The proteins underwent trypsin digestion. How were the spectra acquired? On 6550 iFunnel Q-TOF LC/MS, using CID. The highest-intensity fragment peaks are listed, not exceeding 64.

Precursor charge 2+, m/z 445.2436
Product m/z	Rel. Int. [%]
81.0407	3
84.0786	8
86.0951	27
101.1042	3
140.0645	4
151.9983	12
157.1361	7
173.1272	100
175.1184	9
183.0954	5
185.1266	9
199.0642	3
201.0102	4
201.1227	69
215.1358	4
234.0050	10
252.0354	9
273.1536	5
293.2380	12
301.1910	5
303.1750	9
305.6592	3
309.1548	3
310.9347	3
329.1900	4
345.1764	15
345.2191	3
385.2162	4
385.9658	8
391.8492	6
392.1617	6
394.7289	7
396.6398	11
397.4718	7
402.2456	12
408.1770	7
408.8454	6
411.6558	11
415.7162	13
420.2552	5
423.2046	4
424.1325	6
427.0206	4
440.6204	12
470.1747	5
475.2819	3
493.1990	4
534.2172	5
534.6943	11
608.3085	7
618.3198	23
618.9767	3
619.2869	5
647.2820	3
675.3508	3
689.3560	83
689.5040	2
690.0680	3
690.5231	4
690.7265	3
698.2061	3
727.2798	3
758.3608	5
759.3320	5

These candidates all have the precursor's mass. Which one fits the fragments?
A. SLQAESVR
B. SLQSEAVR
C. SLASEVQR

Choose C, SLASEVQR.

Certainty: 0.90
Ion assignments: 86.10 -> imm. L/I, 173.13 -> a2, 175.12 -> y1, 185.13 -> internal LA, 201.12 -> b2, 303.18 -> y2, 345.18 -> y6++, 385.22 -> y3-NH3, 402.25 -> y3, 618.32 -> y5, 689.36 -> y6